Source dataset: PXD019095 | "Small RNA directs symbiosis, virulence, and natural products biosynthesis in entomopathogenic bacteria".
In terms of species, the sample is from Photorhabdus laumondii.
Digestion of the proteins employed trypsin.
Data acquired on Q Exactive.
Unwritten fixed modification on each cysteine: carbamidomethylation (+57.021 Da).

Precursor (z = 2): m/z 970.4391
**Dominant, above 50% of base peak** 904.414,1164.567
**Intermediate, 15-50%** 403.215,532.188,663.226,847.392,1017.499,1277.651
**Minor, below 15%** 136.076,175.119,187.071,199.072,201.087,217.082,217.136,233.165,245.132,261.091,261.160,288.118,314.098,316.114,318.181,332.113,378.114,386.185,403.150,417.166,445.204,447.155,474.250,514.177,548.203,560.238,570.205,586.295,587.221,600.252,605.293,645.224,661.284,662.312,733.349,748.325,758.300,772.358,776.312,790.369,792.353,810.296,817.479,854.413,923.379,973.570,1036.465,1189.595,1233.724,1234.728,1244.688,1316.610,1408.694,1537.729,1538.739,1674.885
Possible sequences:
  DTDAEMIFIGGGAGMAPMR, probability 99%
Mods: none; Chemical formula: C81H130N22O27S3; Theoretical neutral mass: 1938.8638 Da; Precursor error: -0.1 ppm; Matched intensity: 87%; Backbone bonds with an ion: 16 of 18; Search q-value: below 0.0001; Protein: Na(+)-translocating NADH-quinone reductase subunit F (nqrF, A0A6L9JTP9); Location: 271-289; Taxon: Photorhabdus laumondii; Measured neutral mass: 1938.864 Da; Residues the ladder does not order: D1-T2, P17-M18
Peak identities:
y1 175.119
DA internal 187.071
b2-H2O 199.072
AE internal 201.087
b2 217.082
MI-CO internal 217.136
IF-CO internal 233.165
MI internal 245.132
EM internal 261.091
IF internal 261.160
TDA internal 288.118
b3-H2O 314.098
DAE internal 316.114
FIG internal 318.181
b3 332.113
y3-NH3 386.185
b4 403.150
y3 403.215
TDAE internal 417.166
DAEM internal 447.155
y4 474.250
b5-H2O 514.177
b5 532.188
y5 605.293
b6-H2O 645.224
y6 662.312
b6 663.226
y7 733.349
a7 748.325
b7-H2O 758.300
b7 776.312
y8 790.369
y9 847.392
y10 904.414
b8 923.379
y11 1017.499
b9 1036.465
y12 1164.567
y13 1277.651
y14 1408.694
y15 1537.729
y15 isotope 1538.739